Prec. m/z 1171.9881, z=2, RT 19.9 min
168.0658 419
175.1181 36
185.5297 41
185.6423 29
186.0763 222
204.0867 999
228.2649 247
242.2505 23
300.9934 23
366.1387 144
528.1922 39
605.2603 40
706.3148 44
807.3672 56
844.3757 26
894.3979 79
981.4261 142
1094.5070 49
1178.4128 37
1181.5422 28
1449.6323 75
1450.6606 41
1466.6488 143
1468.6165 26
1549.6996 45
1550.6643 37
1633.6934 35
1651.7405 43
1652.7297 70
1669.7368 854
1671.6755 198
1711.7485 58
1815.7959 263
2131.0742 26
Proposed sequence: GN(+876.32)NSLSSTTGNSGDR
Confidence: 0.90
Modified residues: an N-glycan of composition HexNAc2Hex2Fuc1 on N2 | Theoretical neutral mass: 2341.9616 Da | Share of listed intensity explained: 77% | Neutral mass: 2341.962 Da
Marked peaks:
168.0658 419 HexNAc-2H2O
175.1181 36 y1
185.5297 41 none
185.6423 29 none
186.0763 222 HexNAc-H2O
204.0867 999 HexNAc
228.2649 247 none
242.2505 23 none
300.9934 23 none
366.1387 144 HexHexNAc
528.1922 39 Hex2HexNAc
605.2603 40 y6
706.3148 44 y7
807.3672 56 y8
844.3757 26 b9-H2O
894.3979 79 y9
981.4261 142 y10
1094.5070 49 y11
1178.4128 37 none
1181.5422 28 y12
1449.6323 75 none
1450.6606 41 none
1466.6488 143 Y0
1468.6165 26 none
1549.6996 45 none
1550.6643 37 none
1633.6934 35 none
1651.7405 43 none
1652.7297 70 none
1669.7368 854 Y1
1671.6755 198 none
1711.7485 58 none
1815.7959 263 Y1+Fuc
2131.0742 26 none

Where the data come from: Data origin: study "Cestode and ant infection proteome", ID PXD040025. The sample material stems from Temnothorax nylanderi. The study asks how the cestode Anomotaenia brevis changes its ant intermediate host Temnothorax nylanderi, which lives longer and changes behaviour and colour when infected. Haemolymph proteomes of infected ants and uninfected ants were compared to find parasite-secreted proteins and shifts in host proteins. Proteins were proteolysed with trypsin. Acquisition: HCD on Q Exactive HF.